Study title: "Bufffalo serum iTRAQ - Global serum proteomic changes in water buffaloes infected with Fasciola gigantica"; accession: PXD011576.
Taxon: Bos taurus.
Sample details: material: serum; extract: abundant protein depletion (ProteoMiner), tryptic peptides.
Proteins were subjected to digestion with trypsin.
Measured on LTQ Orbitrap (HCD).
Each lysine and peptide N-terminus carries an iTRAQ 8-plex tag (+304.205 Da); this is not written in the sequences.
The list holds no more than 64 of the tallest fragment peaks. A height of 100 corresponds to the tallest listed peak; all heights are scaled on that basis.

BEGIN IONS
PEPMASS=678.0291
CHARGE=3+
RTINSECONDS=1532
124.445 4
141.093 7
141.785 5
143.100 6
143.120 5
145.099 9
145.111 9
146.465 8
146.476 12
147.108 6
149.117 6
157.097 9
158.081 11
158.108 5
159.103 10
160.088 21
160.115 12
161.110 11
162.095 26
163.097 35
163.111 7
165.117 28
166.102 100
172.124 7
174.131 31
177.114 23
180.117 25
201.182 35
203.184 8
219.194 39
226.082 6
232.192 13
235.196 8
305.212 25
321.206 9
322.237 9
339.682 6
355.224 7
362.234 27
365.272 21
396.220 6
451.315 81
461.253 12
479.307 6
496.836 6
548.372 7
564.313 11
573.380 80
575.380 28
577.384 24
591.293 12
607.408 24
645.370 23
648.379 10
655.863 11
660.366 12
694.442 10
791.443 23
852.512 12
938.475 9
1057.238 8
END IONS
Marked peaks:
451.315 → y1 +K
607.408 → y3 +GV
694.442 → y4 +S
852.512 → y6 +GT
362.234 → b1 +G
564.313 → b2 +W(ox)
791.443 → b4 +NL
938.475 → b5 +M(ox)
305.212 → intact tag
Call: GW(ox)NLM(ox)NQGTSGVK
Probability: 90%
Elemental formula: C73[13C]14H142N24[15N]2O27S
Calculated monoisotopic mass: 2031.0669 Da
Intensity explained: 21%
Bonds covered: 8 of 12
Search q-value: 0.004
Source protein: Vitamin K-dependent protein S (PROS1, P07224)
Location: 452-464
Residues the ladder does not order: N3-L4, N6-Q7, G8-T9, G11-V12